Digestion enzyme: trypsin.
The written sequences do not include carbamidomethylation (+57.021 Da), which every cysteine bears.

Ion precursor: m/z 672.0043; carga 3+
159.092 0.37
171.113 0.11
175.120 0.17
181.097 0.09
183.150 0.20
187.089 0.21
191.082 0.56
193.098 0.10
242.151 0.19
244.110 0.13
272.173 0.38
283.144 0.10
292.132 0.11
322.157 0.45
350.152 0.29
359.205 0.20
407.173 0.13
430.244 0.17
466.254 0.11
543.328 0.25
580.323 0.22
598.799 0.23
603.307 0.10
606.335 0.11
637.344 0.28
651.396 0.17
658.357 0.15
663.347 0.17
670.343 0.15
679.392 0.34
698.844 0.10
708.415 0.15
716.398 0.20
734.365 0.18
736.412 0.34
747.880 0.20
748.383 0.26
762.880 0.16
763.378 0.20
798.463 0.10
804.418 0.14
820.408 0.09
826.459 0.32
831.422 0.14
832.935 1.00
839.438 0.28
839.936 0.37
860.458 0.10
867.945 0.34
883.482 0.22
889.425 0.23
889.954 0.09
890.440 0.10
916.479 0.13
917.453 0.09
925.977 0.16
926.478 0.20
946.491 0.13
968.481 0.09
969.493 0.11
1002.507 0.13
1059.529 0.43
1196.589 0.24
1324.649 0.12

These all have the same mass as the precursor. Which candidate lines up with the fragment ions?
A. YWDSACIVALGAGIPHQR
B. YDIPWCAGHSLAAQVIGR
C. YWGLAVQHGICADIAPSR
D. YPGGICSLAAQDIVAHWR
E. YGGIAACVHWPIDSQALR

Candidate C, YWGLAVQHGICADIAPSR.

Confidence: 0.99
Fragment matches: [(175.120, "y1"), (359.205, "y3"), (430.244, "y4"), (543.328, "y5"), (658.357, "y6"), (889.425, "y8"), (1002.507, "y9"), (1059.529, "y10"), (1196.589, "y11"), (598.799, "y11^2"), (1324.649, "y12"), (747.880, "y14^2"), (804.418, "y15^2"), (832.935, "y16^2"), (925.977, "y17^2"), (350.152, "b2"), (407.173, "b3"), (917.453, "y17-NH3^2"), (322.157, "a2"), (242.151, "GLA internal"), (159.092, "W immonium"), (748.383, "y14^2+i"), (926.478, "y17^2+i")]